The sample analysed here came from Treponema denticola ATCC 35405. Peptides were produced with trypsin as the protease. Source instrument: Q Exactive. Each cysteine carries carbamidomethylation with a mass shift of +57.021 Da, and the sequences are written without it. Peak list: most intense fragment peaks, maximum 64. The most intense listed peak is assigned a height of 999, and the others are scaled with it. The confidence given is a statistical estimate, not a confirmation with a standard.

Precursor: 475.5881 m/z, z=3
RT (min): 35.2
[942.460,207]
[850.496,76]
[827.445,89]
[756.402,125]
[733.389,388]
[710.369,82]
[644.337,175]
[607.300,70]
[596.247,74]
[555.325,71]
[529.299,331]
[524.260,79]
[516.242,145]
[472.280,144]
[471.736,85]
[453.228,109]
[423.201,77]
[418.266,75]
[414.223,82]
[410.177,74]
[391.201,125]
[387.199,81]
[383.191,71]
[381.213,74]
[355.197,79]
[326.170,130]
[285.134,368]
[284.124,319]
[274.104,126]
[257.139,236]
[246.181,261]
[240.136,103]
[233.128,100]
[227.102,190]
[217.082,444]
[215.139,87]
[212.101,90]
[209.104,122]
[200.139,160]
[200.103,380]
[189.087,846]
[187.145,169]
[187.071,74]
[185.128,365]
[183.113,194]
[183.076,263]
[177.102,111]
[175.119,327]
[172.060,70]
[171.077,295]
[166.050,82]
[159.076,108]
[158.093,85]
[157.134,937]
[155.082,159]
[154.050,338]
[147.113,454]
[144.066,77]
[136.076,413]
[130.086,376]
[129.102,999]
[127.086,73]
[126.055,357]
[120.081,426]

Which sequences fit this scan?
ALAQVDASNHASLK - 0.99

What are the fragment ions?
y1 (147.113), y4 (418.266), y5 (555.325), y8 (827.445), y8^2 (414.223), y9 (942.460), y9^2 (471.736), b2 (185.128), y1-H2O (129.102), y1-NH3 (130.086), a2 (157.134), internal-DAS (274.104), internal-ASNH (410.177)

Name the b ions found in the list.
b2.

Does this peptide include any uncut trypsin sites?
There are none.

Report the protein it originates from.
Small ribosomal subunit protein uS9 (rpsI, Q73PE6), residues 80 to 93.

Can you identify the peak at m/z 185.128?
Ion b2 is the peak at m/z 185.128: the first 2 residues (AL), charge 1+.